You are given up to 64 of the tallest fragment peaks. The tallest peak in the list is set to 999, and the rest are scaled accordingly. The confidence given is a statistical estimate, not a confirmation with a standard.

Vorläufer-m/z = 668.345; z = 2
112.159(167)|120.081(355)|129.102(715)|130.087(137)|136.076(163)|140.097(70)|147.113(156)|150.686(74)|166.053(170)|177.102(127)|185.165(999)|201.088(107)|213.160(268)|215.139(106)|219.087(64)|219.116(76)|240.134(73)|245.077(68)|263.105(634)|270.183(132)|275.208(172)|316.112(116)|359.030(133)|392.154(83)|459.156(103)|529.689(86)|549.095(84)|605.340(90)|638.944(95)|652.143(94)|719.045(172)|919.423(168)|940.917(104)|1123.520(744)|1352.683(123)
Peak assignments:
147.113,y1 +K
275.208,y2 +K
919.423,y8
1123.520,y10 +GF
213.160,b2 +IV
270.183,b3 +G
129.102,y1-H2O
130.087,y1-NH3
185.165,a2
201.088,int. EA
245.077,int. DE
316.112,int. DEA
120.081,immonium F
What it could be:
1. IVGFDEAEAEKK [90%]
PTMs: none | Chemical formula: C59H94N14O21 | From protein: Aspartate--tRNA(Asp/Asn) ligase (aspS, S6A155) | Protein positions: 505-516 | Precursor neutral mass: 1334.675 Da

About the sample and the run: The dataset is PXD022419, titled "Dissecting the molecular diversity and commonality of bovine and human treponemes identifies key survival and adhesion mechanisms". Digest: trypsin. Recorded on Q Exactive.